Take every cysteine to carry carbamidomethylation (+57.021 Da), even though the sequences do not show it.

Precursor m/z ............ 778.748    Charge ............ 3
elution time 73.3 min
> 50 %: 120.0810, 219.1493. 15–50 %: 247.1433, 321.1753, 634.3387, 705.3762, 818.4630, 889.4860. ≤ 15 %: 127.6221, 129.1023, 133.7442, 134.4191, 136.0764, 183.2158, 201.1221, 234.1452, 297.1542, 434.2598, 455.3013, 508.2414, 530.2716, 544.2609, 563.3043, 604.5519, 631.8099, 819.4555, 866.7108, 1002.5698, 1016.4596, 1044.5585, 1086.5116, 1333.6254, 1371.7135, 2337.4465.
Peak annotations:
immonium F: 120.0810
a2+: 219.1493
y7+: 705.3762
b2+: 247.1433
y9+: 889.4860
y3+: 321.1753
y6+: 634.3387
y8+: 818.4630
y1-H2O+: 129.1023
y4+: 434.2598
y10+: 1002.5698
y20++: 1044.5585
y2+: 234.1452
y5+: 563.3043
internal-IS: 201.1221
Proposed peptide: VFPDKEVM[+15.9949]LDAALALAAEISSK 90%
Mods: oxidation on M8; Elemental formula: C104H172N24O34S; Intensity explained: 74%; Protein: Delta(3,5)-Delta(2,4)-dienoyl-CoA isomerase, mitochondrial (ECH1, Q13011); Position in protein: 246-267; Protein's organism: Homo sapiens

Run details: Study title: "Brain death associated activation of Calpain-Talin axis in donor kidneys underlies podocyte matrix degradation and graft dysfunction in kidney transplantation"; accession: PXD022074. Sample species: Homo sapiens. Conditions of this sample: run type: fraction series; material: kidney cortex biopsy, pooled; fraction: gel slice 17. The protease used was trypsin. Instrument for these spectra: Q Exactive HF.